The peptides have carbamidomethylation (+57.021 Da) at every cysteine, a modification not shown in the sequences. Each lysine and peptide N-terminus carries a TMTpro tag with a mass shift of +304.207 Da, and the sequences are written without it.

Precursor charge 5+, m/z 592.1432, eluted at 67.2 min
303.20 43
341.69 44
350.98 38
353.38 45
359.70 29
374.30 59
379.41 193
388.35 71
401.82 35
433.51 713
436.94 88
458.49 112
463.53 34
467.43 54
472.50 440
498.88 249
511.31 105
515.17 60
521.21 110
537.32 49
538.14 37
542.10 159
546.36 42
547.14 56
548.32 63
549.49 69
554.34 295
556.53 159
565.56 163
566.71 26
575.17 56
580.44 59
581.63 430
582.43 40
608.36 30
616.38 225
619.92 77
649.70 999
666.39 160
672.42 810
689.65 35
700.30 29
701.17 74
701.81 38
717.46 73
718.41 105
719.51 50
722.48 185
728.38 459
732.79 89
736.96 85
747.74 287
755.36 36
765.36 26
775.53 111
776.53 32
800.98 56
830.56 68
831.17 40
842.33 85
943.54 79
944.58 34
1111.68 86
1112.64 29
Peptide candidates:
- GAPSTGPAPAPGPTPVPASVPRPAAK (prob. 90%)
Modified residues: only the fixed ones
Precursor mass error: +0.2 ppm
Intensity explained: 57%
Bond coverage: 8 of 25
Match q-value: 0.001
Observed mass: 2955.680 Da
Peak labels:
y(8) 2+	565.56
y(10) 2+	649.70
y(12) 2+	747.74
y(16) 3+	616.38
y(20) 3+	728.38
y(24) 3+	842.33
b(5)	718.41
b(6)	775.53
b(7) 2+	436.94
b(10)	1111.68
b(14) 2+	732.79
b(16) 2+	830.56
b(2) or y(1)-H2O	433.51
y(6) 2+ or b(8) 2+	472.50
b(10) 2+ or y(8)-H2O 2+	556.53
y(18) 3+ or y(4)-H2O	672.42
b(5) iso1	719.51
b(6) iso1	776.53
b(10) iso1	1112.64

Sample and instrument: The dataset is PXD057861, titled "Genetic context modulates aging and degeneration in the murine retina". The biological material was derived from Mus musculus. Digestion of the proteins employed trypsin. Instrument: Orbitrap Eclipse, CID. Expect fragment mass errors of up to 0.5 m/z.